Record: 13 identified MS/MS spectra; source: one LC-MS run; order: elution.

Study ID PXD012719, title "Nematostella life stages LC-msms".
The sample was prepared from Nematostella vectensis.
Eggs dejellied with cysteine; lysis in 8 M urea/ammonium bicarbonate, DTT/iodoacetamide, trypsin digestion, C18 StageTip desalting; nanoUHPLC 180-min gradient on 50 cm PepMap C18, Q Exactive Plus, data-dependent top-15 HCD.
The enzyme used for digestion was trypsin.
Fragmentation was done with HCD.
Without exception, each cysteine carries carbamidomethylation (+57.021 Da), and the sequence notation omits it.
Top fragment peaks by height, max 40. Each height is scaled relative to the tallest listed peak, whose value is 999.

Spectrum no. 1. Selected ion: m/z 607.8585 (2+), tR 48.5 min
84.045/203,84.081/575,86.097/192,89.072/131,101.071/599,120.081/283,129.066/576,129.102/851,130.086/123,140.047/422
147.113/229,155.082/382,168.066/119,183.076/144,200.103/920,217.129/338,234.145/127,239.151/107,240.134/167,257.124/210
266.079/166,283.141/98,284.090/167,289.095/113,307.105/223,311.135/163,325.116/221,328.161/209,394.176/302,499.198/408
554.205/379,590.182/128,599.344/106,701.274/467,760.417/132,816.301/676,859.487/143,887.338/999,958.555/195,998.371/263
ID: KQVVAELQATK
Match confidence: high, 90%
Peak annotations: E-18 immonium = 84.045, K-17 immonium = 84.081, L/I immonium = 86.097, Q immonium = 101.071, y1-18 = 129.102, y1-17 = 130.086, y1 = 147.113, b2-18 = 239.151, b2-17 = 240.134, precursor-17(2+) = 599.344, y7 = 760.417, y8 = 859.487, y9 = 958.555

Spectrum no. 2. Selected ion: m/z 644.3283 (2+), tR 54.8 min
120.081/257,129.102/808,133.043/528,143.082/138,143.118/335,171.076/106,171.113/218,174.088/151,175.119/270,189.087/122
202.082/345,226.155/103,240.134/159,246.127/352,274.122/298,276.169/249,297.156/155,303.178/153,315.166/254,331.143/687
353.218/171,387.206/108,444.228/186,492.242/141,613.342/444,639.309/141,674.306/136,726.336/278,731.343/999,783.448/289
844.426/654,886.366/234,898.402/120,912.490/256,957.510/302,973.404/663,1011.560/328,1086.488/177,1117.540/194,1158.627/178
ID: AVCLIGNQEQR
Match confidence: very high, 99%
Peak annotations: C(cam) immonium = 133.043, a2 = 143.118, b2 = 171.113, y1 = 175.119, y2 = 303.178, b3 = 331.143, internal CLI = 387.206, b4 = 444.228, y6 = 731.343, y7 = 844.426, y8 = 957.510, y9 = 1117.540

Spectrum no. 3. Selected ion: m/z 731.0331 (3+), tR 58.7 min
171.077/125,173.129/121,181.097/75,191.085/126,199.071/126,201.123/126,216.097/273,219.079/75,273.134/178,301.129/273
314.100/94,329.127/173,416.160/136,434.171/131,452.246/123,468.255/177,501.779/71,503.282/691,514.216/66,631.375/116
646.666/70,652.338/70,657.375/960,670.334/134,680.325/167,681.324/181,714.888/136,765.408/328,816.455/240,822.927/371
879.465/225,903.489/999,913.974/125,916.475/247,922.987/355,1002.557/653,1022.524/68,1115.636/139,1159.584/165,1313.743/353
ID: MSQSLDTDPTIVSGQKPGTTK
Match confidence: very high, 99%
Peak annotations: internal SL-28 = 173.129, a2 = 191.085, internal SL = 201.123, internal SQ = 216.097, b2 = 219.079, b3-18 = 329.127, b4-18 = 416.160, b4 = 434.171, y9(2+) = 452.246, y10(2+) = 501.779, y5 = 503.282, y6 = 631.375, y13(2+) = 657.375, y14(2+) = 714.888, y15(2+) = 765.408, y8 = 816.455, y16(2+) = 822.927, y17(2+) = 879.465, y9 = 903.489, y18-18(2+) = 913.974, y18(2+) = 922.987, y10 = 1002.557, y11 = 1115.636, y13 = 1313.743

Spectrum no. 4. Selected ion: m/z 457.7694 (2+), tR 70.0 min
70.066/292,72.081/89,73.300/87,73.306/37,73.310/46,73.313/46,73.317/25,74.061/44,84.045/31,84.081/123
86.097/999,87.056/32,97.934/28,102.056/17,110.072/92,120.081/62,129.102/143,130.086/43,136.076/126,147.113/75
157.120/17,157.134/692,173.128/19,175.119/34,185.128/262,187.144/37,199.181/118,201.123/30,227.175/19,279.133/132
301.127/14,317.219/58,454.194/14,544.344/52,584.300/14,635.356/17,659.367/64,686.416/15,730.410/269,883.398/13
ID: ALADNLGLK
Match confidence: very high, 99%
Peak annotations: K-17 immonium = 84.081, L/I immonium = 86.097, N immonium = 87.056, y1-18 = 129.102, y1-17 = 130.086, y1 = 147.113, a2 = 157.134, b2 = 185.128, y3 = 317.219, y5 = 544.344, y6 = 659.367, y7 = 730.410

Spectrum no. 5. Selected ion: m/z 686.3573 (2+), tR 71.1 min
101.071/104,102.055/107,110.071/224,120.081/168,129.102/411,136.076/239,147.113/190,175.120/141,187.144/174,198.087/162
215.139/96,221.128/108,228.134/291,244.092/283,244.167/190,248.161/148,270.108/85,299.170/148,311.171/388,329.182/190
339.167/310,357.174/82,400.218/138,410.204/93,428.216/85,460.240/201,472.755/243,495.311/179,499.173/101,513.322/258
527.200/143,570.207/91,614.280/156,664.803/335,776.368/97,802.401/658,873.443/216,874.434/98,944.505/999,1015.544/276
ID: EGGLAPSNSLDIAK
Match confidence: high, 90%
Peak annotations: a1 = 102.055, y1-18 = 129.102, y1 = 147.113, internal GGL = 228.134, b3 = 244.092, internal GGLA = 299.170, a4 = 329.182, b4-18 = 339.167, b4 = 357.174, a5 = 400.218, b5-18 = 410.204, b5 = 428.216, y9(2+) = 472.755, internal PSNSLD = 614.280, y9 = 944.505, y10 = 1015.544

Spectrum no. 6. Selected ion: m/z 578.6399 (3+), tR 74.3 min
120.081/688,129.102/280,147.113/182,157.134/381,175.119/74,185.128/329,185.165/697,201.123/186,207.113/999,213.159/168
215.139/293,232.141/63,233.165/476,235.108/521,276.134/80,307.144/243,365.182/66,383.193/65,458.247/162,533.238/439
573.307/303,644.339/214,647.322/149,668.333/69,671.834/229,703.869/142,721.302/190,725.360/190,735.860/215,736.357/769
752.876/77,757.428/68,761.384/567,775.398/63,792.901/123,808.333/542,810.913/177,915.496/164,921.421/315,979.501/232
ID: LVDIDDEFKENLRK
Match confidence: high, 90%
Peak annotations: F immonium = 120.081, y1-18 = 129.102, y1 = 147.113, a2 = 185.165, b2 = 213.159, y10(2+) = 647.322, y11(2+) = 703.869, y12-17(2+) = 752.876, y12(2+) = 761.384, y13(2+) = 810.913
Probable co-eluting peptide: SFLSGMPECK, 2+, precursor 578.26. Ions: b2 = 235.108, y2 = 307.144, y4 = 533.238, y6 = 721.302, y7 = 808.333, y8 = 921.421

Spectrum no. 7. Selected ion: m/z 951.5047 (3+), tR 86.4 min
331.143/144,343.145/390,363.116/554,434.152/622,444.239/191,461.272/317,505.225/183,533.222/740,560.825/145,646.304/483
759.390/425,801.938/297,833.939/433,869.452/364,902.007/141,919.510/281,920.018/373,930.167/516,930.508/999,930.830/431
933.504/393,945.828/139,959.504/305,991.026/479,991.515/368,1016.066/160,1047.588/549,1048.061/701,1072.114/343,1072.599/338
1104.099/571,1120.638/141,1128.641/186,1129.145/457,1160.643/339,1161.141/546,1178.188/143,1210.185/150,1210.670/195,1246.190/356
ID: MACAVLLLDKAPTFHHM[Oxidation]QVLVNTVK
Match confidence: high, 90%
Peak annotations: internal CAV = 331.143, b3 = 363.116, b4 = 434.152, y4-17 = 444.239, y4 = 461.272, a5 = 505.225, b5 = 533.222, b6 = 646.304, b7 = 759.390, y14-64(2+) = 801.938, y14(2+) = 833.939, y15(2+) = 869.452, precursor-64(3+) = 930.167, precursor-64(3+)+i = 930.508, y16(2+) = 933.504, precursor-17(3+) = 945.828, y17(2+) = 991.026, y9 = 1047.588, y19(2+) = 1104.099, y20-64(2+) = 1128.641, y20-64(2+)+i = 1129.145, y20(2+) = 1160.643, y20(2+)+i = 1161.141, y21-64(2+) = 1178.188, y21(2+) = 1210.185

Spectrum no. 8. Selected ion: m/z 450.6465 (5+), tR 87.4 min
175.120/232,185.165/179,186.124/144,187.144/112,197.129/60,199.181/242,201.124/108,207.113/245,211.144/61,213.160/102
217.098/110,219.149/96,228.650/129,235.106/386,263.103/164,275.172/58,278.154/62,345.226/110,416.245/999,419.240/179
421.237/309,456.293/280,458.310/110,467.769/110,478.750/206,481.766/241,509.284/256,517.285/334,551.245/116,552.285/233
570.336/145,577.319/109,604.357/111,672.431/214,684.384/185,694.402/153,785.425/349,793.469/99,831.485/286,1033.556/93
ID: HRLPIVDMALFDFGKPHQK
Match confidence: very high, 99%
Peak annotations: internal IV-28 = 185.165, internal GK = 186.124, internal LP = 211.144, internal IV = 213.160, internal FD-28 = 235.106, internal FD = 263.103, y2 = 275.172, b7(2+) = 416.245, y7(2+) = 421.237, y8(2+) = 478.750, b8(2+) = 481.766, y4 = 509.284, b9(2+) = 517.285, y9(2+) = 552.285, y6 = 694.402, b7 = 831.485, b9 = 1033.556

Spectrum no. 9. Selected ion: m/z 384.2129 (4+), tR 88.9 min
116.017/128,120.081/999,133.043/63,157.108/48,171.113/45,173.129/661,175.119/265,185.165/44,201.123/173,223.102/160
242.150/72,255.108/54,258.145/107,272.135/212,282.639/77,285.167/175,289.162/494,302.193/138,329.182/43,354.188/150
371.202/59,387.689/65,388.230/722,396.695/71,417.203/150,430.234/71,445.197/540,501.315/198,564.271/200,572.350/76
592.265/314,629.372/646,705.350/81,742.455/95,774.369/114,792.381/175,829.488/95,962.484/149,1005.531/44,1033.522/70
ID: RQCFLSLGALVNR
Match confidence: very high, 99%
Peak annotations: F immonium = 120.081, C(cam) immonium = 133.043, y1-18 = 157.108, internal LG = 171.113, internal LS-28 = 173.129, y1 = 175.119, internal LS = 201.123, b3(2+) = 223.102, internal LGA = 242.150, internal SLG = 258.145, y2-17 = 272.135, b2 = 285.167, y2 = 289.162, internal SLGA = 329.182, y3-17 = 371.202, b6-18(2+) = 387.689, y3 = 388.230, b6(2+) = 396.695, a3 = 417.203, b3 = 445.197, y4 = 501.315, a4 = 564.271, y5 = 572.350, b4 = 592.265, y6 = 629.372, b5 = 705.350, y7 = 742.455, b6-18 = 774.369, b6 = 792.381, y8 = 829.488, b8 = 962.484, a9 = 1005.531, b9 = 1033.522

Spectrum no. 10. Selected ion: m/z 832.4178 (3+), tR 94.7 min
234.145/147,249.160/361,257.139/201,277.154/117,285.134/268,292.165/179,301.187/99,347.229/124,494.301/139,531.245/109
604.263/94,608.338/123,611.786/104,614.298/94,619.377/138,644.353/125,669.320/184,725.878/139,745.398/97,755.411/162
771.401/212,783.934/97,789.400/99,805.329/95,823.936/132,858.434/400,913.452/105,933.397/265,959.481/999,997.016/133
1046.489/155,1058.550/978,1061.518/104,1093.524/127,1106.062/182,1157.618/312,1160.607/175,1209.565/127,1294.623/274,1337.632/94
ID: HFAFPAIEHGDISISQTPVICR
Match confidence: high, 90%
Peak annotations: a2 = 257.139, b2 = 285.134, b11(2+) = 611.786, y5 = 644.353, y6 = 745.398, b8 = 913.452, y18(2+) = 997.016, y20(2+) = 1106.062, y10 = 1160.607

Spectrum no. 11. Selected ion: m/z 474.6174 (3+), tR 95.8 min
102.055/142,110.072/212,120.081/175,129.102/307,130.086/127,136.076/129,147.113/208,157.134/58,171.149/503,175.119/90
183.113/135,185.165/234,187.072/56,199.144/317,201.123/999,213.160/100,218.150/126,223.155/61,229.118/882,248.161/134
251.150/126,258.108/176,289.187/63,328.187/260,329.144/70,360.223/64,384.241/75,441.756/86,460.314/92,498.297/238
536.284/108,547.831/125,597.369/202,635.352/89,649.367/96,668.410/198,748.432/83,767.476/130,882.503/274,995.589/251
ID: VEVVLDVAHLVTK
Match confidence: very high, 99%
Peak annotations: E immonium = 102.055, H immonium = 110.072, y1-18 = 129.102, y1-17 = 130.086, y1 = 147.113, internal VV-28 = 171.149, internal VL-28 = 185.165, internal VV = 199.144, a2 = 201.123, internal VL = 213.160, internal HL-28 = 223.155, b2 = 229.118, y2 = 248.161, internal HL = 251.150, b3 = 328.187, y7(2+) = 384.241, y8(2+) = 441.756, y4 = 460.314, y9(2+) = 498.297, y10(2+) = 547.831, y5 = 597.369, y6 = 668.410, y7 = 767.476, y8 = 882.503, y9 = 995.589

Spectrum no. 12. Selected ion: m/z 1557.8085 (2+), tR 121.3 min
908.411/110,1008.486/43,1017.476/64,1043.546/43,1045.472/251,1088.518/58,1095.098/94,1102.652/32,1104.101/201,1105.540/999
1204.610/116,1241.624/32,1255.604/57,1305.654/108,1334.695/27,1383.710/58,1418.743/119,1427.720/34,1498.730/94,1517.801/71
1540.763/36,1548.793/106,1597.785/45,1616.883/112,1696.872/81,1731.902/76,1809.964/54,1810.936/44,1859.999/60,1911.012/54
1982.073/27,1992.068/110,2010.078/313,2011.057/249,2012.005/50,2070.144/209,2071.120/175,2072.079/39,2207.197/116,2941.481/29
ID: FIGEQFADHPIKDVVLTVPPFFNQAER
Match confidence: very high, 99%
Peak annotations: b8 = 908.411, y8 = 1008.486, a9 = 1017.476, b9 = 1045.472, y9-17 = 1088.518, y19-18(2+) = 1095.098, y19(2+) = 1104.101, y9 = 1105.540, y10 = 1204.610, b11 = 1255.604, y11 = 1305.654, y23(2+) = 1334.695, b12 = 1383.710, y12 = 1418.743, y25(2+) = 1427.720, b13 = 1498.730, y13 = 1517.801, precursor-18(2+) = 1548.793, b14 = 1597.785, y14 = 1616.883, b15 = 1696.872, y15 = 1731.902, b16 = 1809.964, y16 = 1859.999, b17 = 1911.012, a18 = 1982.073, b18-18 = 1992.068, b18 = 2010.078, y18 = 2070.144, y19 = 2207.197

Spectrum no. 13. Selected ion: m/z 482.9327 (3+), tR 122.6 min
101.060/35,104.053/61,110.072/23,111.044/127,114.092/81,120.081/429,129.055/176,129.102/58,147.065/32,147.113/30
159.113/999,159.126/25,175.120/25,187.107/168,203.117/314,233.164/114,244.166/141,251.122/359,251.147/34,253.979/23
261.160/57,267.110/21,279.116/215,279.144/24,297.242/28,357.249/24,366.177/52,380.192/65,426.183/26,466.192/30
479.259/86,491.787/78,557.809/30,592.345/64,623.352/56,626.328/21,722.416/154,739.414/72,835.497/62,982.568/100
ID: SVFMFLVEHLPK
Match confidence: very high, 99%
Peak annotations: M immonium = 104.053, H immonium = 110.072, F immonium = 120.081, y1-18 = 129.102, y1 = 147.113, a2 = 159.113, b2 = 187.107, internal FL-28 = 233.164, y2 = 244.166, internal FM-28 = 251.122, internal HL = 251.147, internal FL = 261.160, internal EH = 267.110, internal FM = 279.116, y3 = 357.249, internal VEH = 366.177, internal EHL = 380.192, internal FMF = 426.183, internal LVEH = 479.259, y8(2+) = 491.787, y5 = 623.352, y6 = 722.416, y7 = 835.497, y8 = 982.568